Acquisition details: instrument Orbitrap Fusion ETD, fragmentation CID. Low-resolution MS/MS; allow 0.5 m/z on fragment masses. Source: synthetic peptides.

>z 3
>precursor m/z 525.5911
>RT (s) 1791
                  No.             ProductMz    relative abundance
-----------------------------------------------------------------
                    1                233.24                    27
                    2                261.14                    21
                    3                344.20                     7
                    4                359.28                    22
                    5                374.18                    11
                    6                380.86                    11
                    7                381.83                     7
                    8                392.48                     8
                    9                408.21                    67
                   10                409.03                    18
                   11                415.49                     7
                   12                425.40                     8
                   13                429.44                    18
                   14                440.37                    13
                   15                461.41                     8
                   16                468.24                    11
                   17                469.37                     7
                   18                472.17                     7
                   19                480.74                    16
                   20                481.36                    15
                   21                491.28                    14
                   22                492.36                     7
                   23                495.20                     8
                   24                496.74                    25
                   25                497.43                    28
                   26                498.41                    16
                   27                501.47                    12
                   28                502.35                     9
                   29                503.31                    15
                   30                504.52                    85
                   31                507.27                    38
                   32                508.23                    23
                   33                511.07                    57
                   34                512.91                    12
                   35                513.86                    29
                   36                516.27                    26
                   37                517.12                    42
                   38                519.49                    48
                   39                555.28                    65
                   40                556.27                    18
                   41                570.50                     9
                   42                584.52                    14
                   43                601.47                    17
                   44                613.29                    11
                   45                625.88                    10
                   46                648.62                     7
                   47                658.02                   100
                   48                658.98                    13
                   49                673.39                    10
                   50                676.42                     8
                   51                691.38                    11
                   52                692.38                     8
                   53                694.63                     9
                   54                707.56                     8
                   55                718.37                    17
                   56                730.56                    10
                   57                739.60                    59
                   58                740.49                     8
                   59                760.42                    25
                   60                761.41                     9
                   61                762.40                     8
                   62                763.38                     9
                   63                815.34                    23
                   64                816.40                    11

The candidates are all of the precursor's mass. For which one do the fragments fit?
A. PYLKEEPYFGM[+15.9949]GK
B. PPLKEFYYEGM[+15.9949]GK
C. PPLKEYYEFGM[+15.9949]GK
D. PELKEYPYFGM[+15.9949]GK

The answer is A, PYLKEEPYFGM[+15.9949]GK. The counts of b and y ions that match are 17 for A, 6 for B, 7 for C and 13 for D.

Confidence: confident
What each peak is: 261.14 = b(2); 374.18 = b(3); 380.86 = b(6)++; 408.21 = y(4); 409.03 = y(4) 13C; 429.44 = b(7)++; 511.07 = b(8)++; 555.28 = y(5); 556.27 = y(5) 13C; 584.52 = b(9)++; 601.47 = y(10)++; 613.29 = b(10)++ or b(5)-H2O; 658.02 = y(11)++; 718.37 = y(6); 739.60 = y(12)++; 760.42 = b(6); 761.41 = b(6) 13C; 815.34 = y(7); 816.40 = y(7) 13C